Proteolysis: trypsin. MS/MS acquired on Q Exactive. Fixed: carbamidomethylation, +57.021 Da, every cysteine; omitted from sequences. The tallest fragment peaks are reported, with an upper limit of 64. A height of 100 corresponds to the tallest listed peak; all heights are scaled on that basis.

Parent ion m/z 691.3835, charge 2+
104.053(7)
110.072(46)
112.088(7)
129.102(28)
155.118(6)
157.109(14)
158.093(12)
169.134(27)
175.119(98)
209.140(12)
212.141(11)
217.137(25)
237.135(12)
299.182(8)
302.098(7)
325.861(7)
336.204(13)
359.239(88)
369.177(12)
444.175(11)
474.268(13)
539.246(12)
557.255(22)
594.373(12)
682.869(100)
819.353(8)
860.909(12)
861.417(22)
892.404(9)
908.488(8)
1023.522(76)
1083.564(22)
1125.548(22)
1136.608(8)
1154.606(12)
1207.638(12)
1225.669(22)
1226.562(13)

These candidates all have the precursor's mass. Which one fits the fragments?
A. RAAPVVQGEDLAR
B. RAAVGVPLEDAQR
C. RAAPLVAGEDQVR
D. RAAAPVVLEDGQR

A

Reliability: 99%
Matched peaks: 112.088 = imm R-NH3 | 157.109 = y(1)-H2O | 158.093 = y(1)-NH3 | 175.119 = y(1) | 299.182 = b(3) | 302.098 = int. GED | 359.239 = y(3) | 474.268 = y(4) | 594.373 = b(6) | 682.869 = precursor-NH3++ | 908.488 = b(9) | 1023.522 = b(10) | 1083.564 = y(10) | 1136.608 = b(11) | 1154.606 = y(11) | 1207.638 = b(12) | 1225.669 = y(12)